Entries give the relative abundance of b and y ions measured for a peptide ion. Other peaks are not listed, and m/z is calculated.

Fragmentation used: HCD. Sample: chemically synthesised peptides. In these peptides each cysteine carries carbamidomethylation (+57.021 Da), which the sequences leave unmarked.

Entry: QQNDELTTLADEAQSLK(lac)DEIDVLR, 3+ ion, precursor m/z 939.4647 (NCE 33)
(175.119 578) y1,
(257.124 110) b2,
(288.203 357) y2,
(387.271 335) y3,
(502.298 423) y4,
(615.237 497) b5,
(615.382 220) y5,
(728.321 159) b6,
(744.425 426) y6,
(859.452 787) y7,
(930.416 169) b8,
(1059.568 999) y8,
(1172.652 400) y9,
(1259.684 899) y10,
(1387.743 326) y11,
(1458.780 219) y12,
(1702.849 126) y14

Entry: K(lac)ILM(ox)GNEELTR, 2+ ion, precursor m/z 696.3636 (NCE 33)
(175.119 200) y1,
(276.167 38) y2,
(314.207 390) b2,
(389.251 72) y3,
(427.292 205) b3,
(483.221 47) y8²⁺,
(518.293 81) y4,
(539.763 89) y9²⁺,
(574.327 54) b4,
(596.306 26) y10²⁺,
(647.336 67) y5,
(761.379 113) y6,
(818.400 795) y7,
(965.436 487) y8,
(1003.477 26) b8,
(1078.520 999) y9,
(1191.604 111) y10

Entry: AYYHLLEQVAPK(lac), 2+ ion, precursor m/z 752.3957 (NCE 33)
(110.071 855) Imm-H,
(235.108 491) b2,
(535.230 733) b4,
(553.814 754) y9²⁺,
(635.346 246) y10²⁺,
(648.314 938) b5,
(716.877 177) y11²⁺,
(743.393 405) y6,
(761.398 594) b6,
(856.477 981) y7,
(969.562 999) y8,
(1106.620 541) y9,
(1117.568 62) b9,
(1269.684 155) y10

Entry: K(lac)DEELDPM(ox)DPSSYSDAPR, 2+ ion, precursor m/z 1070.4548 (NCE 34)
(175.119 699) y1,
(272.172 142) y2,
(316.150 495) b2,
(343.209 522) y3,
(445.193 371) b3,
(545.268 146) y5,
(574.235 305) b4,
(708.331 76) y6,
(795.363 77) y7,
(802.346 102) b6,
(979.448 999) y9,
(1094.475 125) y10,
(1338.563 245) y12

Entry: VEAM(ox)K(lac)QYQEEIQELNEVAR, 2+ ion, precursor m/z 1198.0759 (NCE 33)
(175.119 512) y1,
(229.118 300) b2,
(246.156 327) y2,
(300.155 529) b3,
(345.224 221) y3,
(447.191 383) b4,
(588.310 674) y5,
(647.307 347) b5,
(701.394 383) y6,
(830.437 620) y7,
(958.495 706) y8,
(1071.579 385) y9,
(1200.622 576) y10,
(1329.664 720) y11,
(1457.723 518) y12,
(1620.786 999) y13,
(1748.845 260) y14

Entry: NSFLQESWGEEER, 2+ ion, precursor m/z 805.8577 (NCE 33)
(175.119 179) y1,
(202.082 315) b2,
(304.162 220) y2,
(349.151 950) b3,
(433.204 163) y3,
(462.235 92) b4,
(562.247 75) y4,
(575.244 15) y9²⁺,
(590.293 29) b5,
(619.268 514) y5,
(719.336 25) b6,
(805.348 354) y6,
(892.380 836) y7,
(1021.422 944) y8,
(1149.481 999) y9,
(1262.565 742) y10,
(1409.633 184) y11,
(1496.665 12) y12

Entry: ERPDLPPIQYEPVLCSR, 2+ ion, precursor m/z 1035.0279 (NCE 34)
(175.119 164) y1,
(262.151 25) y2,
(286.151 164) b2,
(422.182 32) y3,
(498.231 999) b4,
(611.315 348) b5,
(729.874 209) y12²⁺,
(731.387 240) y6,
(805.420 30) b7,
(860.429 35) y7,
(918.504 31) b8,
(970.507 157) y16²⁺,
(1023.493 36) y8,
(1046.563 35) b9,
(1151.551 36) y9,
(1338.669 138) b11,
(1361.688 67) y11,
(1458.741 448) y12,
(1534.790 32) b13,
(1571.825 394) y13,
(1783.905 149) y15

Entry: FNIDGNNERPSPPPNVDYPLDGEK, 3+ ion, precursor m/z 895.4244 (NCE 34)
(147.113 325) y1,
(262.119 999) b2,
(333.177 273) y3,
(448.204 178) y4,
(658.341 856) y6,
(672.328 158) y12²⁺,
(821.404 408) y7,
(1098.022 182) y20²⁺,
(1155.535 215) y21²⁺,
(1212.077 155) y22²⁺,
(1246.595 360) y11

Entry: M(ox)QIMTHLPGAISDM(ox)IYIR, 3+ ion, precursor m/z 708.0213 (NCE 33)
(175.119 930) y1,
(276.101 317) b2,
(379.670 403) b6²⁺,
(389.185 246) b3,
(451.266 591) y3,
(457.226 150) y7²⁺,
(564.350 295) y4,
(626.324 241) y11²⁺,
(711.386 228) y5,
(758.332 181) b6,
(826.413 292) y6,
(871.416 350) b7,
(913.445 999) y7,
(1026.529 225) y8,
(1154.587 269) y10,
(1251.640 388) y11

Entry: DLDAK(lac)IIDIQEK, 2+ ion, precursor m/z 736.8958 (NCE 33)
(147.113 214) y1,
(229.118 599) b2,
(276.155 169) y2,
(344.145 659) b3,
(404.214 283) y3,
(415.182 286) b4,
(517.298 391) y4,
(529.808 39) y8²⁺,
(615.298 363) b5,
(632.325 534) y5,
(728.383 96) b6,
(745.409 894) y6,
(841.467 41) b7,
(858.493 999) y7,
(1058.609 417) y8,
(1129.646 228) y9,
(1244.673 209) y10

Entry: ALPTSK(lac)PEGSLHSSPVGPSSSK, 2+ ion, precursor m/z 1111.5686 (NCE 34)
(147.113 131) y1,
(185.128 77) b2,
(383.229 120) b4,
(505.262 330) y5,
(562.283 549) y6,
(670.377 147) b6,
(758.404 675) y8,
(776.884 339) y16²⁺,
(845.436 230) y9,
(932.468 262) y10,
(1019.508 317) y20²⁺,
(1069.527 636) y11,
(1269.643 102) y13,
(1326.665 224) y14,
(1552.760 999) y16

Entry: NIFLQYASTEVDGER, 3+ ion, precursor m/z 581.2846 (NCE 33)
(175.119 70) y1,
(228.134 495) b2,
(304.162 999) y2,
(361.183 77) y3,
(375.203 639) b3,
(476.210 60) y4,
(575.278 75) y5,
(616.345 20) b5,
(704.321 39) y6,
(779.409 21) b6,
(805.369 20) y7,
(892.401 78) y8,
(963.438 26) y9,
(1126.501 24) y10